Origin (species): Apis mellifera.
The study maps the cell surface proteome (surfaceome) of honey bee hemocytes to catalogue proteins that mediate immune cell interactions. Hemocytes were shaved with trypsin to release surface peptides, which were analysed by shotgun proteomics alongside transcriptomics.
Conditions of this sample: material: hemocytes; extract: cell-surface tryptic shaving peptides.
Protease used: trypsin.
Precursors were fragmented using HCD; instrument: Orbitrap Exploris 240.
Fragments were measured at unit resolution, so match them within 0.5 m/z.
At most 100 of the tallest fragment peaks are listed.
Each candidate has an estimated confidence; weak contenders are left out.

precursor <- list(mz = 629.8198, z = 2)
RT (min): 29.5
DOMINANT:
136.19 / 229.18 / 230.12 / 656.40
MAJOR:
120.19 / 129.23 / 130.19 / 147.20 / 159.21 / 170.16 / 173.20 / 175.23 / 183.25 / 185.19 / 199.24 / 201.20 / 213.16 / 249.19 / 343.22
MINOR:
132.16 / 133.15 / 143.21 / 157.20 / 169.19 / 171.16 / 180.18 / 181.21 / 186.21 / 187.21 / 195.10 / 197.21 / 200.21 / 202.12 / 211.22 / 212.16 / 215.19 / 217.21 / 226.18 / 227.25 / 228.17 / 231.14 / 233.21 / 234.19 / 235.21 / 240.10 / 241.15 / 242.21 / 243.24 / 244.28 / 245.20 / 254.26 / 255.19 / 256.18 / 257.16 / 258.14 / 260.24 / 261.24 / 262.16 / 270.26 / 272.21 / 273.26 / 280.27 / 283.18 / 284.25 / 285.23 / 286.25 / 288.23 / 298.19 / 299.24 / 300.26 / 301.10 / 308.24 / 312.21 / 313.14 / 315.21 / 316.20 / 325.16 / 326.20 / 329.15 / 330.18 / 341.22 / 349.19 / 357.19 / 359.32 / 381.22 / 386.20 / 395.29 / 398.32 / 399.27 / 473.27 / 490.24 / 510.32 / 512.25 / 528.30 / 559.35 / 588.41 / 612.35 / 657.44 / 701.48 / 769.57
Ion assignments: {"147.20": "y(1)+ +K", "349.19": "y(3)+ +SD", "559.35": "y(5)+ +PI", "656.40": "y(6)+ +P", "769.57": "y(7)+ +L", "230.12": "b(2)+ +DN", "343.22": "b(3)+ +I", "490.24": "b(4)+ +M[Oxidation]", "129.23": "y(1)-H2O+", "213.16": "b(2)-NH3+", "325.16": "b(3)-H2O+", "326.20": "b(3)-NH3+", "473.27": "b(4)-NH3+", "315.21": "a(3)+", "657.44": "y(6)+ M+1"}
Putative IDs:
#1 DNIM[Oxidation]LPPISDK (very high, 99%)
Error: -1.9 ppm
Bond coverage: 7 of 10
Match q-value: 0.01
Neutral mass: 1257.625 Da
Order not shown by the fragments: D1-N2, P7-I8, S9-D10